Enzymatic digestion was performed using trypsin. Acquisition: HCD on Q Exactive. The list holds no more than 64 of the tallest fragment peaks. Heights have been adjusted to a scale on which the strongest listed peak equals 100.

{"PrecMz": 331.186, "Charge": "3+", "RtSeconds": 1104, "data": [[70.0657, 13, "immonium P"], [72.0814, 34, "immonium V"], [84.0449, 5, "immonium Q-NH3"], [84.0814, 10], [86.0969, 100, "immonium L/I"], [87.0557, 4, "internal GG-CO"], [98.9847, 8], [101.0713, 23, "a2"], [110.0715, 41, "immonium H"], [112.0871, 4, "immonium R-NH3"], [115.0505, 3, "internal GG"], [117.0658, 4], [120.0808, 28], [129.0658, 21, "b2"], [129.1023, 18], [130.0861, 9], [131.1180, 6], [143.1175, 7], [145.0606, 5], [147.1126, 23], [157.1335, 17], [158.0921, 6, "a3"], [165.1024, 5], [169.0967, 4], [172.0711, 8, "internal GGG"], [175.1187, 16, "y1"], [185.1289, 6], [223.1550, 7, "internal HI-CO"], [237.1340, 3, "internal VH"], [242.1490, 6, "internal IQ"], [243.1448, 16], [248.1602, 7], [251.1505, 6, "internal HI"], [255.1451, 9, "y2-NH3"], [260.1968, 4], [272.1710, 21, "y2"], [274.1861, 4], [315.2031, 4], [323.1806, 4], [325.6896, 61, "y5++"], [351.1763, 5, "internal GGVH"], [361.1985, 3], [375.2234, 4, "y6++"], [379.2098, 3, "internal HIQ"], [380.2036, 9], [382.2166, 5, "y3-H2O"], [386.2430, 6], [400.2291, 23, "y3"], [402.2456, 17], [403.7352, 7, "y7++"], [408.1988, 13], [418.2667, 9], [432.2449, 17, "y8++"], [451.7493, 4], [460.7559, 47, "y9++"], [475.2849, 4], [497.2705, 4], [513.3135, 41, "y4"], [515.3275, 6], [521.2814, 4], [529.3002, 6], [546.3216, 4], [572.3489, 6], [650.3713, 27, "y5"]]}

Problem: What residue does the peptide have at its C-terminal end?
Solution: It is arginine (R).

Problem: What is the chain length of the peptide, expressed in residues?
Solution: 10 residues in total.

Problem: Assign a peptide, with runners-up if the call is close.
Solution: AGGGVHIQPR (99%)

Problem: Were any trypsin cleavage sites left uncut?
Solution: No.

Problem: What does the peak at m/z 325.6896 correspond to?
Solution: The ion y5++ accounts for m/z 325.6896: the last 5 residues (HIQPR), charge 2+.